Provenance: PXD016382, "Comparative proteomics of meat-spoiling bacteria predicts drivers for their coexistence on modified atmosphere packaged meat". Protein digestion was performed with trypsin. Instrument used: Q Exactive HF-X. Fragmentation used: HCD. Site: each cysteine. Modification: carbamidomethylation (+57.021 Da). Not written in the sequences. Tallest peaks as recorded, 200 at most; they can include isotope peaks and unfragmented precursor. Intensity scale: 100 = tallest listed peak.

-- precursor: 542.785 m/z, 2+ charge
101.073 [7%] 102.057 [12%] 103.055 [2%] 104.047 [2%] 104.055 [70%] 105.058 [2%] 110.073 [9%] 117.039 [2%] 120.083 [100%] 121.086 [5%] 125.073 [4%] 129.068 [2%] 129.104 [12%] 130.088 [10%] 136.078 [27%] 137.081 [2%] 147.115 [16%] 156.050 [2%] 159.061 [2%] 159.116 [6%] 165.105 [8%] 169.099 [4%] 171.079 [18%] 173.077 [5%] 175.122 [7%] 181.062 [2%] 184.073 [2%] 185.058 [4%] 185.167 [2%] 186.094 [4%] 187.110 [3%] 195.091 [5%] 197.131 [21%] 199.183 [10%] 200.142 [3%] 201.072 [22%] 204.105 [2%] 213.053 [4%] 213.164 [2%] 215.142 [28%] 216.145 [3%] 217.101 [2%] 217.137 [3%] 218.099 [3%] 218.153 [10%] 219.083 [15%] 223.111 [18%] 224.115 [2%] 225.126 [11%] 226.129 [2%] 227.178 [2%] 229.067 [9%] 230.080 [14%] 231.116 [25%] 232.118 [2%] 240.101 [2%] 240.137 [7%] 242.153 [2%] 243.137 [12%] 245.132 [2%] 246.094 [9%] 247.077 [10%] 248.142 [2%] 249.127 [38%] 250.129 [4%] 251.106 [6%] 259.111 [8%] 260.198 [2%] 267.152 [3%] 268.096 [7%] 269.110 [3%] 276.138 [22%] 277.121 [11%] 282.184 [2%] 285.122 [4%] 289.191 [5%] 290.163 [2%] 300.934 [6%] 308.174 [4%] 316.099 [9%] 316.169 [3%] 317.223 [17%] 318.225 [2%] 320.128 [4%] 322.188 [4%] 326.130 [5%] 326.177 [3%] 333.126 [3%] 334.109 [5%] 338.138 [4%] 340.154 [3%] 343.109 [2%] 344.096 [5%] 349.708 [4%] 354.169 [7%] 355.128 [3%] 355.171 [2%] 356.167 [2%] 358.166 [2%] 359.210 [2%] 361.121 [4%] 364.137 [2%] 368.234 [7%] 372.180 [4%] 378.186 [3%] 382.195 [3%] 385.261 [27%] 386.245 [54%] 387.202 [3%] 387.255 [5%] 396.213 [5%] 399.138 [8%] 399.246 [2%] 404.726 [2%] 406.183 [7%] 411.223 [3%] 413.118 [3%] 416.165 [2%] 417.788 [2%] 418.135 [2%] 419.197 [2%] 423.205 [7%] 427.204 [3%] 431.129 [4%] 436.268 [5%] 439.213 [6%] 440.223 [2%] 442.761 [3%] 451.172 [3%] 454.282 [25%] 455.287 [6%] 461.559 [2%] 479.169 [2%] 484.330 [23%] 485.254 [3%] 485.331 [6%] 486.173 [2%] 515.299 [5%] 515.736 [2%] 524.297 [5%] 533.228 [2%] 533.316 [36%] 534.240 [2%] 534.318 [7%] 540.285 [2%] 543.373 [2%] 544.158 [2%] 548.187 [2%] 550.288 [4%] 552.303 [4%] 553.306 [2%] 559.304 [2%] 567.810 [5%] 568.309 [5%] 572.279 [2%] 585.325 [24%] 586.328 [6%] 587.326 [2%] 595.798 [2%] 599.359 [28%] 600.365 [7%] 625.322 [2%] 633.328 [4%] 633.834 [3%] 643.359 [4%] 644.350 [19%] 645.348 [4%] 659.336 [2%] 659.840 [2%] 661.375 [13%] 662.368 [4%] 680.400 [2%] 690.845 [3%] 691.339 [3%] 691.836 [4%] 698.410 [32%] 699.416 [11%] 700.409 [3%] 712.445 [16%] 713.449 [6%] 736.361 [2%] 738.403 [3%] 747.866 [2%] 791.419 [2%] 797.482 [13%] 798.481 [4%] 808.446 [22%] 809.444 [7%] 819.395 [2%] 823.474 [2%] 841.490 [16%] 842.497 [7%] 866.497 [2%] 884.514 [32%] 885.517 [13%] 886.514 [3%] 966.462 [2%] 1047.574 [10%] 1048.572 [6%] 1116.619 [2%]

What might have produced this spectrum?
EFFQFPAAK
Conf.: 99%

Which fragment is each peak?
101.073 = immonium Q; 102.057 = a1; 120.083 = immonium F; 121.086 = immonium F isotope; 129.104 = y1-18; 130.088 = y1-17; 147.115 = y1; 200.142 = y2-18; 218.153 = y2; 240.137 = int(PAA); 249.127 = a2; 250.129 = a2 isotope; 259.111 = b2-18; 277.121 = b2; 289.191 = y3; 316.169 = int(FPA); 368.234 = y4-18; 386.245 = y4; 396.213 = y7-17(2+); 404.726 = y7(2+); 406.183 = b3-18; 423.205 = int(FFQ); 533.316 = y5; 534.240 = b4-18; 534.318 = y5 isotope; 644.350 = y6-17; 645.348 = y6-17 isotope; 661.375 = y6; 791.419 = y7-17; 808.446 = y7; 809.444 = y7 isotope
Likely co-fragmented peptide: ELEIDVPLR [z=2] - 175.122 = y1; 243.137 = b2; 372.180 = b3; 385.261 = y3; 484.330 = y4; 599.359 = y5; 712.445 = y6; 841.490 = y7